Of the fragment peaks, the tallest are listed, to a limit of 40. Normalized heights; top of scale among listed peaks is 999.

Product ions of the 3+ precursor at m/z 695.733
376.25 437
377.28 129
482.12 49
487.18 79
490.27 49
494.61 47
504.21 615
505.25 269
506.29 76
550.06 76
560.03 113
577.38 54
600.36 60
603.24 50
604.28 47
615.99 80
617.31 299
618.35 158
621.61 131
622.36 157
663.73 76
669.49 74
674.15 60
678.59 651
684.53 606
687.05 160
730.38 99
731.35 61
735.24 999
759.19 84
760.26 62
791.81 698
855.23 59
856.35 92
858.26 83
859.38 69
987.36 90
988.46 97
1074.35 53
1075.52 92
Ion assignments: b(12)++ = 735.24, b(13)++ = 791.81, b(11)++ = 678.59, y(2) = 504.21, y(1) = 376.25, y(3) = 617.31, y(2) M+1 = 505.25, y(3) M+1 = 618.35, b(10)++ = 621.61, y(1) M+1 = 377.28, y(4) = 730.38, b(7) = 987.36, b(5) = 759.19, b(6) = 858.26, y(2)-NH3 = 487.18, y(10)++ = 663.73, y(4) M+1 = 731.35, y(3)-NH3 = 600.36, b(9)-H2O++ = 577.38, b(8) = 1074.35
Top hit: (tmt)-DGEEVVESPALLLQK(tmt) (99%)
Formula: C87[13C]8H159N19[15N]2O30; Explained intensity: 71%; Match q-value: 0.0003; Protein's organism: Homo sapiens; Neutral mass: 2084.177 Da; Residues the ladder does not order: D1-V5, P9-A10

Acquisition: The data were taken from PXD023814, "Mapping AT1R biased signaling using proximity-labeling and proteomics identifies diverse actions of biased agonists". Taxon: Homo sapiens. enzyme=trypsin. Fragmentation technique: CID. Fragment m/z values are accurate only to about 0.5.